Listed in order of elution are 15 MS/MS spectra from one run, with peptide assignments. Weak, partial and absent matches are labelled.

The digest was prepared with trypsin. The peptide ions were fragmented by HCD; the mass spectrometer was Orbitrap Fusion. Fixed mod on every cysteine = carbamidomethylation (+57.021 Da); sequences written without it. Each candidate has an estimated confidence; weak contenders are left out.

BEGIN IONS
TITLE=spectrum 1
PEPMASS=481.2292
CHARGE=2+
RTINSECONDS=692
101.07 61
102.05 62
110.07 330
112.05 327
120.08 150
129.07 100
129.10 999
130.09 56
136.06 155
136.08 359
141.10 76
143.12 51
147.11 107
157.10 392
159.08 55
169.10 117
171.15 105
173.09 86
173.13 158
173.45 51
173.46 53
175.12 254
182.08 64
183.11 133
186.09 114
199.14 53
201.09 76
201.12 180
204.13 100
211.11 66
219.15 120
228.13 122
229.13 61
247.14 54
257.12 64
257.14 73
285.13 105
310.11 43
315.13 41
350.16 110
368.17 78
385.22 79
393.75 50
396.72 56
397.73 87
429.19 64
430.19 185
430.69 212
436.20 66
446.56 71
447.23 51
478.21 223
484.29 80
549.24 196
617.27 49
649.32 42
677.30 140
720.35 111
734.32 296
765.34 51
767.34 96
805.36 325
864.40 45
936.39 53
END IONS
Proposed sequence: GVAGGAAGMDR 0.99
Formula: C37H64N14O14S; Theoretical neutral mass: 960.4447 Da; Precursor error: -0.9 ppm; Intensity explained: 37%; Cleavages seen: 6 of 10; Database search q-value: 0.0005; Order not fixed by the main ion series: G1-V2, G5-A6, G8-D10
Fragment assignments: 175.12 = y1 +R, 478.21 = y4 +GMD, 549.24 = y5 +A, 677.30 = y7 +GA, 734.32 = y8 +G, 805.36 = y9 +A, 157.10 = b2 +GV, 228.13 = b3 +A, 129.10 = a2, 186.09 = int. AGG, 257.12 = int. AGGA

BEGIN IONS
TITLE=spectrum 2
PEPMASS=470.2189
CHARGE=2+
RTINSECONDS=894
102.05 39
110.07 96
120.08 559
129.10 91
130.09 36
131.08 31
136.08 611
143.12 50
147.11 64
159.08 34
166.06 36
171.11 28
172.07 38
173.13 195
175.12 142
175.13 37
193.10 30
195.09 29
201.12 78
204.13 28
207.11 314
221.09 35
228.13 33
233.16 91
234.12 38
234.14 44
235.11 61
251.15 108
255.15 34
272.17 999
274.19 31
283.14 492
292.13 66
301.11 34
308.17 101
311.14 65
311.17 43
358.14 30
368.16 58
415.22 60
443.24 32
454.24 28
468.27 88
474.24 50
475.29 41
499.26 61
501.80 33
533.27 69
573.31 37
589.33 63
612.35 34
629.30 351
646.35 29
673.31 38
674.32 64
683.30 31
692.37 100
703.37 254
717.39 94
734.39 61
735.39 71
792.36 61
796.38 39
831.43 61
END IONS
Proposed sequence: FYGANDPR 0.95
Formula: C42H58N12O13; Theoretical neutral mass: 938.4246 Da; Precursor error: -1.5 ppm; Intensity explained: 53%; Cleavages seen: 5 of 7; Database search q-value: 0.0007; Order not fixed by the main ion series: A4-D6
Fragment assignments: 175.12 = y1 +R, 272.17 = y2 +P, 629.30 = y6, 792.36 = y7 +Y, 311.14 = b2 +FY, 368.16 = b3 +G, 255.15 = y2-NH3, 283.14 = a2, 193.10 = int. YG-CO, 221.09 = int. YG, 292.13 = int. YGA, 301.11 = int. AND, 358.14 = int. GAND, 120.08 = imm F, 136.08 = imm Y

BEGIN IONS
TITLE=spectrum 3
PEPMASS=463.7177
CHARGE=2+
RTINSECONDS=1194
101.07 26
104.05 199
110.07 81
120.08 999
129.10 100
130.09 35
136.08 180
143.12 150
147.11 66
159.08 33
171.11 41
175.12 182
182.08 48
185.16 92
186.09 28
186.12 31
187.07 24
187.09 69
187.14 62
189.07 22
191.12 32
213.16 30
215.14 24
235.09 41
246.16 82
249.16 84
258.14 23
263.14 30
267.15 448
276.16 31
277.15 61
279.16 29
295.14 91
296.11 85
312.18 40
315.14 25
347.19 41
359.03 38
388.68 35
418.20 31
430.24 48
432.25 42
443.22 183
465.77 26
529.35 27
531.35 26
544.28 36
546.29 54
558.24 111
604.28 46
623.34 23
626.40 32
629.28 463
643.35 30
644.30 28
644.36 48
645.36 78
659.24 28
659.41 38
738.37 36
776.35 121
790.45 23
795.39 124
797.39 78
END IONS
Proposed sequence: MGDYLAEK 0.90
Formula: C40H63N9O14S; Theoretical neutral mass: 925.4215 Da; Precursor error: -0.7 ppm; Intensity explained: 16%; Cleavages seen: 6 of 7; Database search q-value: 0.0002; Order not fixed by the main ion series: Y4-L5
Fragment assignments: 147.11 = y1 +K, 276.16 = y2 +E, 347.19 = y3 +A, 623.34 = y5 +YL, 738.37 = y6 +D, 795.39 = y7 +G, 189.07 = b2 +MG, 129.10 = y1-H2O, 130.09 = y1-NH3, 258.14 = y2-H2O, 104.05 = imm M, 136.08 = imm Y

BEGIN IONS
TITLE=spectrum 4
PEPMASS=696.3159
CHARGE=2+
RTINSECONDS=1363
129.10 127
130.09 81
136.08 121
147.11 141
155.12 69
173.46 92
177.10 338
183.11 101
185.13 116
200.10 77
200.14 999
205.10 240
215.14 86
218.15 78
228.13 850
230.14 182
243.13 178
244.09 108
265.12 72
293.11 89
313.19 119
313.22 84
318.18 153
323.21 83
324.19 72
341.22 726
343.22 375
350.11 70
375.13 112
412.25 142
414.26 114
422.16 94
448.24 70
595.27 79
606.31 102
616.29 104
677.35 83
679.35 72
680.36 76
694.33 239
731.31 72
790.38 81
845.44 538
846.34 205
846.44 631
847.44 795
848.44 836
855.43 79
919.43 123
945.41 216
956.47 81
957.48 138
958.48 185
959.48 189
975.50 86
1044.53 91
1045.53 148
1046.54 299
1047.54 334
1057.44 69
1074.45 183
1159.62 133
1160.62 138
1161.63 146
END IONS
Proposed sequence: GFIEVDDHCATK 0.90
Formula: C59H90N16O21S; Theoretical neutral mass: 1390.6187 Da; Precursor error: -1.1 ppm; Intensity explained: 14%; Cleavages seen: 7 of 11; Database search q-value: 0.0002; Order not fixed by the main ion series: G1-F2, H8-T11
Fragment assignments: 147.11 = y1 +K, 616.29 = y5, 731.31 = y6 +D, 846.34 = y7 +D, 945.41 = y8 +V, 1074.45 = y9 +E, 205.10 = b2 +GF, 318.18 = b3 +I, 129.10 = y1-H2O, 130.09 = y1-NH3, 177.10 = a2

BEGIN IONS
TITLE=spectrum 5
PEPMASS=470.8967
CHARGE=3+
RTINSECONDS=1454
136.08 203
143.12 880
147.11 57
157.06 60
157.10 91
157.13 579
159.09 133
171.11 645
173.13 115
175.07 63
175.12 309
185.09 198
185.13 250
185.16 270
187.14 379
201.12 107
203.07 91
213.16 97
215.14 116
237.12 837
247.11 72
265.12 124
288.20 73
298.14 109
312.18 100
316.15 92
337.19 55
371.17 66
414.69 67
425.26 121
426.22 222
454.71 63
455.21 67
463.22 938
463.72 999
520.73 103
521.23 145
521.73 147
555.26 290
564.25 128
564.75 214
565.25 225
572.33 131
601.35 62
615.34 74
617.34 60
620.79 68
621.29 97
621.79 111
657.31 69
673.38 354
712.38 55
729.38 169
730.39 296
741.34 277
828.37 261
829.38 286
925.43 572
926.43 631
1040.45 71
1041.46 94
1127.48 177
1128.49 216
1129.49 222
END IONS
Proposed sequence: VAISDPSWENHR 0.99
Formula: C61H91N19O20; Theoretical neutral mass: 1409.6688 Da; Precursor error: -0.4 ppm; Intensity explained: 55%; Cleavages seen: 10 of 11; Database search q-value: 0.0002; Order not fixed by the main ion series: V1-A2
Fragment assignments: 175.12 = y1 +R, 312.18 = y2 +H, 426.22 = y3 +N, 555.26 = y4 +E, 741.34 = y5 +W, 371.17 = y5^2, 828.37 = y6 +S, 414.69 = y6^2, 925.43 = y7 +P, 463.22 = y7^2, 1040.45 = y8 +D, 520.73 = y8^2, 1127.48 = y9 +S, 564.25 = y9^2, 620.79 = y10^2 +I, 171.11 = b2 +VA, 143.12 = a2, 298.14 = int. ISD-H2O, 316.15 = int. ISD, 159.09 = imm W, 463.72 = y7^2 iso1, 621.29 = y10^2 iso1, 621.79 = y10^2 iso2, 926.43 = y7 iso1, 1128.49 = y9 iso1, 1129.49 = y9 iso2

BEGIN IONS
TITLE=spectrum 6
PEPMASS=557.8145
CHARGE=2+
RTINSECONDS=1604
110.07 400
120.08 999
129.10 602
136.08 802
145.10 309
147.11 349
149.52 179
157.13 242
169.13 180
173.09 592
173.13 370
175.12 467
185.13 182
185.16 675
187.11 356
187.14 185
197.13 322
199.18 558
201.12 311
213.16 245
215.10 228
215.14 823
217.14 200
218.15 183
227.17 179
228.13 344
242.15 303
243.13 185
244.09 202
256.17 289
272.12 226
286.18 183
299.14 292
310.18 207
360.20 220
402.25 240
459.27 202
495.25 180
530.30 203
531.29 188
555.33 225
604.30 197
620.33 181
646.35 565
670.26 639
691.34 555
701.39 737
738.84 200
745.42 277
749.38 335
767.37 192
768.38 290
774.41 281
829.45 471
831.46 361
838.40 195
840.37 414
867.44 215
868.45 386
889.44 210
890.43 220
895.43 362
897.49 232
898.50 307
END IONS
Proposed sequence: TAIQGLEVQR 0.90
Formula: C47H83N15O16; Theoretical neutral mass: 1113.6142 Da; Precursor error: +0.2 ppm; Intensity explained: 15%; Cleavages seen: 6 of 9; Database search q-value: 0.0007; Order not fixed by the main ion series: T1-A2, G5-L6, V8-Q9
Fragment assignments: 175.12 = y1 +R, 402.25 = y3 +VQ, 531.29 = y4 +E, 701.39 = y6 +GL, 829.45 = y7 +Q, 173.09 = b2 +TA, 286.18 = b3 +I, 145.10 = a2

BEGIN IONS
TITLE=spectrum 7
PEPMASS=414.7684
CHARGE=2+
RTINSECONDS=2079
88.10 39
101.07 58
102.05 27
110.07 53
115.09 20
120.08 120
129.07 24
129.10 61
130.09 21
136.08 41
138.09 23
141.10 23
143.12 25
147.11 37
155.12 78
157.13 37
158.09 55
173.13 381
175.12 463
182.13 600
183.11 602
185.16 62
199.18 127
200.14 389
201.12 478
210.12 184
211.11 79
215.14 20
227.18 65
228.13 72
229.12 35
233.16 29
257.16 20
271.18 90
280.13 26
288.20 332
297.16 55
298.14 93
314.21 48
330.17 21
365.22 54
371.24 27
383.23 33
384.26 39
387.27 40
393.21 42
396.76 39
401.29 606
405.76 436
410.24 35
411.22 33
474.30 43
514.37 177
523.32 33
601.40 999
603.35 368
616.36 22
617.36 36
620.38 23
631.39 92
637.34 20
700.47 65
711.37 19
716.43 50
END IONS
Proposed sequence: QVSLLLR 0.99
Formula: C37H69N11O10; Theoretical neutral mass: 827.5229 Da; Precursor error: -0.8 ppm; Intensity explained: 72%; Cleavages seen: 6 of 6; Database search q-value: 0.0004; Order not fixed by the main ion series: none
Fragment assignments: 175.12 = y1 +R, 288.20 = y2 +L, 401.29 = y3 +L, 514.37 = y4 +L, 601.40 = y5 +S, 700.47 = y6 +V, 228.13 = b2 +QV, 158.09 = y1-NH3, 271.18 = y2-NH3, 384.26 = y3-NH3, 210.12 = b2-H2O, 211.11 = b2-NH3, 297.16 = b3-H2O, 298.14 = b3-NH3, 410.24 = b4-H2O, 411.22 = b4-NH3, 523.32 = b5-H2O, 101.07 = a1, 200.14 = a2, 405.76 = parent-H2O^2, 173.13 = int. SL-CO, 183.11 = int. SL-H2O, 199.18 = int. LL-CO, 201.12 = int. SL, 227.18 = int. LL, 314.21 = int. SLL

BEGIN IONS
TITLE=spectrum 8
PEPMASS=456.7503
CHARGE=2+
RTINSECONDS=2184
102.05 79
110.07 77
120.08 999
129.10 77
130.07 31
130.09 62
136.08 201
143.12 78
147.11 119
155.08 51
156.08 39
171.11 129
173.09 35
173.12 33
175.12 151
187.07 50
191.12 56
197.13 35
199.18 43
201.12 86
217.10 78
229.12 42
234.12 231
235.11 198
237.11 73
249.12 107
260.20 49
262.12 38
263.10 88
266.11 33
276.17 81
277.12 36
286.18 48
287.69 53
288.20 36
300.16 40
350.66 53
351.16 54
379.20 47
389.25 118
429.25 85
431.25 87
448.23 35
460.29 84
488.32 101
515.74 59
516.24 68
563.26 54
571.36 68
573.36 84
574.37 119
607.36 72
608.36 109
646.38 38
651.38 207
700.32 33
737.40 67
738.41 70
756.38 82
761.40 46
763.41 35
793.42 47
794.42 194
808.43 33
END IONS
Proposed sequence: NFYVLTR 0.95
Formula: C43H65N11O11; Theoretical neutral mass: 911.4865 Da; Precursor error: -0.5 ppm; Intensity explained: 37%; Cleavages seen: 5 of 6; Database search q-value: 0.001; Order not fixed by the main ion series: N1-F2
Fragment assignments: 175.12 = y1 +R, 276.17 = y2 +T, 389.25 = y3 +L, 488.32 = y4 +V, 651.38 = y5 +Y, 262.12 = b2 +NF, 234.12 = a2, 448.23 = parent-NH3^2, 120.08 = imm F, 136.08 = imm Y

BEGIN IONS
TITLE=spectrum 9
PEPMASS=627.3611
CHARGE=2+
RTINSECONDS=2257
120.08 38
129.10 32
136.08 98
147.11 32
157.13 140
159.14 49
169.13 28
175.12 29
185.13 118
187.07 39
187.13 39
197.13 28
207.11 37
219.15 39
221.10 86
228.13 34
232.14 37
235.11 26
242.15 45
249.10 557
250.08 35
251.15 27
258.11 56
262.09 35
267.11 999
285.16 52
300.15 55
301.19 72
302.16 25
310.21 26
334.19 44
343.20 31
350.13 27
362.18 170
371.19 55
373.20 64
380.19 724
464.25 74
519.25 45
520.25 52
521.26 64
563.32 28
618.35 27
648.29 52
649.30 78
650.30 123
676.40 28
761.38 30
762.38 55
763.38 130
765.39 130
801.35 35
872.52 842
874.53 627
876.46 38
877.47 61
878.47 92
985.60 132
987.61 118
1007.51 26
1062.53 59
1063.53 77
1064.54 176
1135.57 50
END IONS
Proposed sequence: NGLAVIGVSAPQK 0.40
Fragment assignments: 147.11 = y1 +K, 285.16 = b3 +NGL, 129.10 = y1-H2O, 618.35 = parent-H2O^2
Apparently also in the isolation window: EHIPVLVYGPK, 2+, precursor 626.36. Ions: 267.11 = b2, 301.19 = y3, 380.19 = b3, 464.25 = y4, 563.32 = y5, 676.40 = y6, 872.52 = y8, 985.60 = y9

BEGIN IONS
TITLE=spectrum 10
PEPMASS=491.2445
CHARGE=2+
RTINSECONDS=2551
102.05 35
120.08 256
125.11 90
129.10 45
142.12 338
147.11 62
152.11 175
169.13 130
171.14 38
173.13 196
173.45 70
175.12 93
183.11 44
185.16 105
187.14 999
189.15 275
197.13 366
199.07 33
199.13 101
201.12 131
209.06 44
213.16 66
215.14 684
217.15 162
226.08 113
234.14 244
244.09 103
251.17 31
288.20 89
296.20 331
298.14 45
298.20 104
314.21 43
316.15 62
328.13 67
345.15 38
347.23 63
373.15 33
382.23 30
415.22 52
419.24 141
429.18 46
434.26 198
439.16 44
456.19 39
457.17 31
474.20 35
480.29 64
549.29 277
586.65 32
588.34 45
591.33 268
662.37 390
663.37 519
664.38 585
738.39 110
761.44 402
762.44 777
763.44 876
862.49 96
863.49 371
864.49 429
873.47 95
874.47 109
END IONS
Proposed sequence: ENFTAMLR 0.90
Formula: C42H68N12O13S; Theoretical neutral mass: 980.4750 Da; Precursor error: -0.5 ppm; Intensity explained: 11%; Cleavages seen: 5 of 7; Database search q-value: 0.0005; Order not fixed by the main ion series: E1-N2, T4-A5
Fragment assignments: 175.12 = y1 +R, 288.20 = y2 +L, 419.24 = y3 +M, 591.33 = y5 +TA, 738.39 = y6 +F, 244.09 = b2 +EN, 226.08 = b2-H2O, 373.15 = b3-H2O, 474.20 = b4-H2O, 102.05 = a1, 120.08 = imm F

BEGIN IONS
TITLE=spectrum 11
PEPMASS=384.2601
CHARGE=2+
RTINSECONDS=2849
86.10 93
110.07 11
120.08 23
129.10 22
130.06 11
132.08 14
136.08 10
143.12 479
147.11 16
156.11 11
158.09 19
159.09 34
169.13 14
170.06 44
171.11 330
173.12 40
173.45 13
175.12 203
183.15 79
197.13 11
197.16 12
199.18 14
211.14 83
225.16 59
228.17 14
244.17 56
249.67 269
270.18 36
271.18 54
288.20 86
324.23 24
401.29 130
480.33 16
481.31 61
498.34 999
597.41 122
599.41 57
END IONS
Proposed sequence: GLVPLLR 0.75
Fragment assignments: 175.12 = y1 +R, 288.20 = y2 +L, 401.29 = y3 +L, 498.34 = y4 +P, 249.67 = y4^2, 597.41 = y5 +V, 171.11 = b2 +GL, 270.18 = b3 +V, 158.09 = y1-NH3, 271.18 = y2-NH3, 480.33 = y4-H2O, 481.31 = y4-NH3, 143.12 = a2, 169.13 = int. VP-CO, 183.15 = int. PL-CO, 197.13 = int. VP, 211.14 = int. PL, 324.23 = int. PLL, 86.10 = imm L/I

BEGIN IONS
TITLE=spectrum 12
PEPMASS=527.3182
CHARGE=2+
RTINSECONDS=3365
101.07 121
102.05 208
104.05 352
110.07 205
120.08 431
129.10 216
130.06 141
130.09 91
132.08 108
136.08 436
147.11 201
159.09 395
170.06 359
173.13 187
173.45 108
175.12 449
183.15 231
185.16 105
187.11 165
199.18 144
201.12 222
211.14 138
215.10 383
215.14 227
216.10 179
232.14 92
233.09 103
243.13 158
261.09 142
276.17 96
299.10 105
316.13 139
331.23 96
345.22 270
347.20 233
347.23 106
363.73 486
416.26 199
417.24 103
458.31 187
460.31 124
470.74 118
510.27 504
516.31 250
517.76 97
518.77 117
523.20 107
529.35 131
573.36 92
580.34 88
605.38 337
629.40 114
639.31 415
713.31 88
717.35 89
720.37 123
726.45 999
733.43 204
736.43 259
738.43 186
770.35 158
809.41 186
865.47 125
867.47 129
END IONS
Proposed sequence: VDIPIVGNVK 0.99
Formula: C48H84N12O14; Theoretical neutral mass: 1052.6230 Da; Precursor error: -1.1 ppm; Intensity explained: 23%; Cleavages seen: 6 of 9; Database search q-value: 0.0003; Order not fixed by the main ion series: V1-D2, G7-V9
Fragment assignments: 147.11 = y1 +K, 417.24 = y4 +GNV, 516.31 = y5 +V, 629.40 = y6 +I, 726.45 = y7 +P, 363.73 = y7^2, 215.10 = b2 +VD, 129.10 = y1-H2O, 130.09 = y1-NH3, 187.11 = a2, 580.34 = int. PIVGNV

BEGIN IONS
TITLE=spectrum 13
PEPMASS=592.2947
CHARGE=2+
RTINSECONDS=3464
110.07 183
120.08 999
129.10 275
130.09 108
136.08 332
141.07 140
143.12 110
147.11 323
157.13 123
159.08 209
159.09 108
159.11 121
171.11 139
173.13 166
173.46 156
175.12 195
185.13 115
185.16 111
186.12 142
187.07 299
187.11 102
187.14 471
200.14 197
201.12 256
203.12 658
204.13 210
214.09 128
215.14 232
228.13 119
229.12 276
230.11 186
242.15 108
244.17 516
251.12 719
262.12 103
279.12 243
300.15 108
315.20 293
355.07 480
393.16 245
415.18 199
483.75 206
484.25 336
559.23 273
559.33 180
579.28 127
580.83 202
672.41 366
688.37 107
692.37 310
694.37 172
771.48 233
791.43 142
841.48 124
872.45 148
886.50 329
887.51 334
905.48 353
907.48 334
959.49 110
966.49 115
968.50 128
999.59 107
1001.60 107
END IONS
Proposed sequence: FMNVLM[Oxidation]LDGK 0.99
Formula: C52H86N12O15S2; Theoretical neutral mass: 1182.5777 Da; Precursor error: -2.4 ppm; Intensity explained: 29%; Cleavages seen: 6 of 9; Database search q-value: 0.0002; Order not fixed by the main ion series: F1-M2, M6-D8
Fragment assignments: 147.11 = y1 +K, 204.13 = y2 +G, 579.28 = y5 +M[Oxidation]LD, 692.37 = y6 +L, 791.43 = y7 +V, 905.48 = y8 +N, 279.12 = b2 +FM, 393.16 = b3 +N, 129.10 = y1-H2O, 130.09 = y1-NH3, 186.12 = y2-H2O, 187.11 = y2-NH3, 841.48 = y8-CH4SO, 251.12 = a2, 120.08 = imm F

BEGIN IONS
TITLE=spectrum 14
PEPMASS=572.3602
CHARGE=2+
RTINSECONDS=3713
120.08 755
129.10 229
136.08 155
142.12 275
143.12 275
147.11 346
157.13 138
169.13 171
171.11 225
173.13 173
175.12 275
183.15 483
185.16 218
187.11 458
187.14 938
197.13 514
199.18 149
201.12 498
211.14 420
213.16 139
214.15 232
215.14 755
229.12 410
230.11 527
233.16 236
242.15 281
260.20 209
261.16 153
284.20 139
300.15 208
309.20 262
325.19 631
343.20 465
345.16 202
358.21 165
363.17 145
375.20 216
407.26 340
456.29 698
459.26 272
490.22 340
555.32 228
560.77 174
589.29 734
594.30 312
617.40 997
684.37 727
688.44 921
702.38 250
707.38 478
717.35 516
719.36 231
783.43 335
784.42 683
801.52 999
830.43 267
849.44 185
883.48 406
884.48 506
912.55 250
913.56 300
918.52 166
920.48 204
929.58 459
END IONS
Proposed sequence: LTQLAPIFLK 0.99
Formula: C56H94N12O13; Theoretical neutral mass: 1142.7063 Da; Precursor error: -0.4 ppm; Intensity explained: 38%; Cleavages seen: 7 of 9; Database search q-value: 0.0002; Order not fixed by the main ion series: L1-T2, P6-I7
Fragment assignments: 147.11 = y1 +K, 260.20 = y2 +L, 407.26 = y3 +F, 617.40 = y5 +PI, 309.20 = y5^2, 688.44 = y6 +A, 801.52 = y7 +L, 929.58 = y8 +Q, 215.14 = b2 +LT, 343.20 = b3 +Q, 129.10 = y1-H2O, 912.55 = y8-NH3, 197.13 = b2-H2O, 325.19 = b3-H2O, 187.14 = a2, 358.21 = int. PIF, 120.08 = imm F

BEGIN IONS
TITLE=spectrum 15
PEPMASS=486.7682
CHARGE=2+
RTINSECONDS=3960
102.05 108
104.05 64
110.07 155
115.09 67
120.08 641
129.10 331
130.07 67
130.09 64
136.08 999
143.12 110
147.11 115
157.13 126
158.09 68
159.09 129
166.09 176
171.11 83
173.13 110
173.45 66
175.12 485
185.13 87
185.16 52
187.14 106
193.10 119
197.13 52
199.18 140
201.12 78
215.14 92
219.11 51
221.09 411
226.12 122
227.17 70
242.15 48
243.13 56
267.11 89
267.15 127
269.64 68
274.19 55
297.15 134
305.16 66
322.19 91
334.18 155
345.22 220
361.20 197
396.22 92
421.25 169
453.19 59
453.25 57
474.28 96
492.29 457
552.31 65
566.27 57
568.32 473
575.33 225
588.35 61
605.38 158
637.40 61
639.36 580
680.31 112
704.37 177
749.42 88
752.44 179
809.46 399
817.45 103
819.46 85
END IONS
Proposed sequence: YGLAFVFR 0.99
Formula: C49H69N11O10; Theoretical neutral mass: 971.5229 Da; Precursor error: -1.1 ppm; Intensity explained: 51%; Cleavages seen: 7 of 7; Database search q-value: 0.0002; Order not fixed by the main ion series: none
Fragment assignments: 175.12 = y1 +R, 322.19 = y2 +F, 421.25 = y3 +V, 568.32 = y4 +F, 639.36 = y5 +A, 752.44 = y6 +L, 809.46 = y7 +G, 221.09 = b2 +YG, 334.18 = b3 +L, 158.09 = y1-NH3, 305.16 = y2-NH3, 193.10 = a2, 143.12 = int. GL-CO, 157.13 = int. LA-CO, 171.11 = int. GL, 185.13 = int. LA, 219.11 = int. AF, 242.15 = int. GLA, 120.08 = imm F, 136.08 = imm Y